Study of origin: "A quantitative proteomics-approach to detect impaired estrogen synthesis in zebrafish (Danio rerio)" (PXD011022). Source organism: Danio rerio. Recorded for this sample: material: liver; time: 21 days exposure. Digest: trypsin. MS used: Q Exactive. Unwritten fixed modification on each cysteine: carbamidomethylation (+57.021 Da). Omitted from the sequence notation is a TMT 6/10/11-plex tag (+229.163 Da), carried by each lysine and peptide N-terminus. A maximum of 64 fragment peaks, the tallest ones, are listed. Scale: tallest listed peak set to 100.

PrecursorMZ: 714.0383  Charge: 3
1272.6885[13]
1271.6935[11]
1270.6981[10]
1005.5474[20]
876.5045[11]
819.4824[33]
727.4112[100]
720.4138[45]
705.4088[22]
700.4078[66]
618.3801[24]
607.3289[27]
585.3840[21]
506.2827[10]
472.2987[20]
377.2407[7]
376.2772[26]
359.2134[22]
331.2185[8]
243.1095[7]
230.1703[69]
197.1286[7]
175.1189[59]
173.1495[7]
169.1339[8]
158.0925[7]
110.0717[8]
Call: FETLVGEGGGQMSGGQK
Confidence in the match: firm
Runners-up: none close
PTMs: only the fixed ones
Backbone bonds with an ion: 10 of 16
Protein: Bile salt export pump (abcb11b, A0A8M1RNN7)
Protein's organism: Danio rerio
Peak labels:
m/z 230.1703: cleaved tag
m/z 720.4138: b4
m/z 819.4824: b5
m/z 607.3289: b3
m/z 376.2772: y1
m/z 618.3801: y4
m/z 705.4088: y5
m/z 1005.5474: b7
m/z 876.5045: b6
m/z 506.2827: b2
m/z 377.2407: b1
m/z 243.1095: int GGQ